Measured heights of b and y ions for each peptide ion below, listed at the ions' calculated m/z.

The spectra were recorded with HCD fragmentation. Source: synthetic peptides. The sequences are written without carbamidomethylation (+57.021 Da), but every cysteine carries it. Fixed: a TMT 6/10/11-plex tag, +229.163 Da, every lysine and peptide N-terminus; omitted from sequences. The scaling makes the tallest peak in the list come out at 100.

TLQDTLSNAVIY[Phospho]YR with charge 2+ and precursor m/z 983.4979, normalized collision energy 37
-----
- 175.119,74 y1
- 331.218,100 b1
- 338.182,19 y2
- 444.302,48 b2
- 572.361,33 b3
- 581.212,26 y3
- 687.387,90 b4
- 694.296,18 y4
- 788.435,30 b5
- 793.364,15 y5
- 864.402,16 y6
- 901.519,19 b6
- 978.444,8 y7
- 988.551,9 b7
- 1065.476,18 y8
- 1102.594,13 b8
- 1173.631,17 b9
- 1178.561,9 y9
- 1272.700,14 b10
- 1279.608,27 y10
- 1385.784,4 b11
- 1394.635,9 y11
- 1635.778,4 y13
- 1791.877,3 b13
-----

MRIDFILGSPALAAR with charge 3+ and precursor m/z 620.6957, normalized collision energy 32
-----
- 175.119,10 y1
- 299.687,10 y6(2+)
- 373.215,100 b4(2+)
- 446.749,10 b5(2+)
- 503.291,19 b6(2+)
- 559.833,19 b7(2+)
- 588.344,10 b8(2+)
- 598.367,19 y6
- 631.860,19 b9(2+)
- 715.905,10 b11(2+)
- 742.421,24 y8
- 772.447,5 b12(2+)
- 855.505,10 y9
- 1115.657,14 y11
-----

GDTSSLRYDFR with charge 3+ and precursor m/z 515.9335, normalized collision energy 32
-----
- 175.119,6 y1
- 322.187,65 y2
- 402.219,8 b2
- 473.761,4 b7(2+)
- 503.266,2 b3
- 572.791,8 y9(2+)
- 590.298,3 b4
- 600.278,3 y4
- 612.807,100 b9(2+)
- 677.330,5 b5
- 686.341,3 b10(2+)
- 790.414,1 b6
-----

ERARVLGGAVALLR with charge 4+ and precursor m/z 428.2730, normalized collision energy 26
-----
- 175.119,27 y1
- 288.203,27 y2
- 380.566,36 b9(3+)
- 401.287,45 y3
- 413.589,55 b10(3+)
- 437.268,45 b11(3+)
- 472.324,100 y4
- 570.346,82 b9(2+)
- 619.880,27 b10(2+)
- 655.399,27 b11(2+)
- 711.941,9 b12(2+)
-----

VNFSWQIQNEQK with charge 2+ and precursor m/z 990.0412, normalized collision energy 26
-----
- 329.239,97 b1
- 376.276,82 y1
- 443.282,53 b2
- 504.334,77 y2
- 590.350,67 b3
- 633.377,30 y3
- 677.382,69 b4
- 747.420,63 y4
- 863.461,56 b5
- 875.478,100 y5
- 988.562,85 y6
- 1104.604,77 b7
- 1116.621,78 y7
- 1232.662,44 b8
- 1302.700,58 y8
- 1346.705,21 b9
- 1389.732,64 y9
- 1475.748,45 b10
- 1536.801,29 y10
- 1603.807,28 b11
- 1650.844,54 y11
-----

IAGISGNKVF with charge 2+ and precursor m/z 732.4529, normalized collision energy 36
-----
- 166.086,1 y1
- 343.254,100 b1
- 414.291,50 b2
- 471.313,47 b3
- 584.397,35 b4
- 600.379,62 b8(2+)
- 622.413,12 y3
- 649.913,43 b9(2+)
- 671.429,17 b5
- 728.450,7 b6
- 736.456,7 y4
- 793.477,17 y5
- 842.493,11 b7
- 880.509,38 y6
- 993.593,7 y7
- 1050.615,22 y8
- 1121.652,42 y9
-----

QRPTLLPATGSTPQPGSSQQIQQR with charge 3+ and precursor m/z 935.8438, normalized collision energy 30
-----
- 175.119,7 y1
- 303.178,3 y2
- 358.229,2 b1
- 413.261,2 b5(2+)
- 431.236,8 y3
- 469.803,9 b6(2+)
- 514.330,3 b2
- 518.329,6 b7(2+)
- 544.320,5 y4
- 553.848,8 b8(2+)
- 564.791,36 y10(2+)
- 604.372,7 b9(2+)
- 632.882,13 b10(2+)
- 672.379,6 y5
- 676.398,24 b11(2+)
- 677.347,9 y12(2+)
- 726.922,29 b12(2+)
- 775.449,1 b13(2+)
- 800.437,4 y6
- 839.478,19 b14(2+)
- 887.469,7 y7
- 934.466,1 y18(2+)
- 938.598,17 b6
- 974.501,7 y8
- 1031.523,12 y9
- 1067.576,1 b19(2+)
- 1106.688,4 b8
- 1128.576,100 y10
- 1131.606,2 b20(2+)
- 1207.736,3 b9
- 1256.634,7 y11
- 1264.757,4 b10
- 1351.790,7 b11
- 1353.687,56 y12
- 1452.837,19 b12
- 1541.767,1 y14
- 1598.788,2 y15
- 1677.948,5 b14
-----

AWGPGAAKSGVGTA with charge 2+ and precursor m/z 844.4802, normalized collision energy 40
-----
- 301.207,100 b1
- 487.287,35 b2
- 544.308,30 b3
- 599.361,13 b8(2+)
- 642.877,7 b9(2+)
- 671.388,12 b10(2+)
- 698.382,11 b5
- 749.433,6 b12(2+)
- 769.419,24 b6
- 840.457,12 b7
- 848.504,10 y7
- 919.541,10 y8
- 1144.652,9 y11
- 1201.674,15 y12
- 1387.753,12 y13
-----

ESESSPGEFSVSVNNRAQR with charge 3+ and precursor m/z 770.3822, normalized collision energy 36
-----
- 175.119,60 y1
- 265.662,3 y4(2+)
- 303.178,8 y2
- 322.683,4 y5(2+)
- 359.213,29 b1
- 374.215,17 y3
- 379.704,2 y6(2+)
- 429.239,5 y7(2+)
- 446.245,10 b2
- 472.755,6 y8(2+)
- 522.289,4 y9(2+)
- 530.316,2 y4
- 565.805,6 y10(2+)
- 575.287,29 b3
- 639.339,30 y11(2+)
- 662.319,33 b4
- 703.860,2 y12(2+)
- 749.352,100 b5
- 758.402,5 y6
- 780.898,23 y14(2+)
- 824.414,10 y15(2+)
- 857.470,3 y7
- 867.930,21 y16(2+)
- 903.426,26 b7
- 932.451,5 y17(2+)
- 944.502,11 y8
- 968.466,8 b16(2+)
- 975.967,27 y18(2+)
- 1003.984,3 b17(2+)
- 1032.468,59 b8
- 1043.570,3 y9
- 1068.014,30 b18(2+)
- 1130.603,4 y10
- 1179.537,8 b9
- 1266.569,8 b10
- 1277.671,3 y11
- 1365.637,2 b11
- 1452.669,1 b12
- 1560.788,2 y14
-----

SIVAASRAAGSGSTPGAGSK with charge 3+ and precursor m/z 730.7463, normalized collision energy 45
-----
- 317.202,87 b1
- 373.224,12 y6(2+)
- 376.276,48 y1
- 430.286,65 b2
- 457.785,10 b7(2+)
- 463.308,26 y2
- 493.303,2 b8(2+)
- 520.329,52 y3
- 529.355,72 b3
- 539.291,4 y10(2+)
- 557.333,2 b10(2+)
- 591.366,28 y4
- 600.392,77 b4
- 600.849,2 b11(2+)
- 629.359,16 b12(2+)
- 648.388,50 y5
- 671.429,52 b5
- 672.875,8 b13(2+)
- 723.399,8 b14(2+)
- 745.441,100 y6
- 758.461,23 b6
- 795.924,3 y16(2+)
- 800.436,11 b16(2+)
- 831.442,5 y17(2+)
- 835.955,4 b17(2+)
- 846.488,7 y7
- 864.466,3 b18(2+)
- 880.976,8 y18(2+)
- 933.520,3 y8
- 937.518,4 y19(2+)
- 990.542,6 y9
- 1077.574,4 y10
- 1134.595,6 y11
- 1205.632,6 y12
- 1344.743,4 b13
- 1445.791,4 b14
-----

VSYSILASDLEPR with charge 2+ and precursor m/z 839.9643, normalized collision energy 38
-----
- 175.119,13 y1
- 272.172,100 y2
- 329.239,24 b1
- 401.214,2 y3
- 416.271,15 b2
- 514.298,42 y4
- 579.334,8 b3
- 629.325,3 y5
- 666.366,18 b4
- 716.357,2 y6
- 779.450,19 b5
- 787.394,4 y7
- 892.534,11 b6
- 900.479,5 y8
- 963.571,6 b7
- 1013.563,2 y9
- 1050.603,2 b8
- 1100.595,4 y10
- 1165.630,12 b9
- 1263.658,3 y11
- 1278.714,2 b10
- 1350.690,10 y12
- 1407.757,4 b11
-----

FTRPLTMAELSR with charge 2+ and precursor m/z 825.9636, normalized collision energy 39
-----
- 175.119,100 y1
- 262.151,23 y2
- 375.235,57 y3
- 377.239,33 b1
- 478.286,15 b2
- 504.278,6 y4
- 574.328,16 b8(2+)
- 634.387,34 b3
- 637.848,7 y11(2+)
- 638.850,71 b9(2+)
- 695.392,31 b10(2+)
- 706.355,8 y6
- 738.908,23 b11(2+)
- 807.403,10 y7
- 1017.540,84 y9
- 1276.692,32 b9
-----

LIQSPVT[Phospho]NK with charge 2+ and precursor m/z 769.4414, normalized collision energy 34
-----
- 343.254,78 b1
- 376.276,31 y1
- 434.231,2 y5(2+)
- 456.338,55 b2
- 490.319,42 y2
- 584.397,56 b3
- 671.429,100 b4
- 768.482,3 b5
- 954.486,3 y6
- 1162.607,1 b8
-----

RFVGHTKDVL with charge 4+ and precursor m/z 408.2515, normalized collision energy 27
-----
- 132.102,7 y1
- 231.170,3 y2
- 267.173,1 b2(2+)
- 276.168,4 b5(3+)
- 309.850,2 b6(3+)
- 345.218,2 b4(2+)
- 413.748,13 b5(2+)
- 415.578,1 y9(3+)
- 428.936,12 b7(3+)
- 467.279,100 b8(3+)
- 500.301,35 b9(3+)
- 703.455,1 y4
-----